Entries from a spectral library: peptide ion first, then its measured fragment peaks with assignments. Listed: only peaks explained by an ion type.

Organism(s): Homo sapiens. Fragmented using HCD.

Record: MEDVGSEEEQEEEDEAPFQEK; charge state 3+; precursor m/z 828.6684
101.072 13 imm Q
102.056 53 imm E
104.053 16 imm M
120.081 20 imm F
129.103 63 y1-H2O
130.086 15 y1-NH3
147.113 29 y1
258.145 14 y2-H2O
261.091 18 b2
324.671 14 y5(2+)
373.186 24 int. PFQ
376.118 36 b3
386.204 11 y3-H2O
387.189 11 y3-NH3
404.212 11 y3
502.232 16 int. PFQE
551.287 15 y4
648.338 100 y5
719.373 30 y6
748.283 10 b7
848.421 16 y7
877.329 10 b8
963.445 23 y8
1092.491 19 y9
1221.531 10 y10
Certainty: near certain, 99%

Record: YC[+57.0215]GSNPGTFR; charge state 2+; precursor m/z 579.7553
120.081 3 imm F
133.043 5 imm C(cam)
136.076 87 imm Y
175.119 10 y1
218.060 5 int. C[+57.0215]G
287.082 2 int. C[+57.0215]GS-H2O
289.159 4 y5(2+)
296.107 10 a2
305.092 5 int. C[+57.0215]GS
322.188 5 y2
324.102 23 b2
381.124 4 b3
419.136 4 int. C[+57.0215]GSN
423.236 3 y3
468.155 2 b4
480.258 6 y4
489.217 5 y9-H2O(2+)
498.222 10 y9(2+)
559.300 2 y5-H2O
560.285 5 y5-NH3
577.310 53 y5
582.198 2 b5
674.328 2 y6-NH3
691.355 13 y6
778.384 12 y7
817.403 4 y8-H2O
818.379 2 y8-NH3
835.407 100 y8
995.438 21 y9
Certainty: near certain, 99%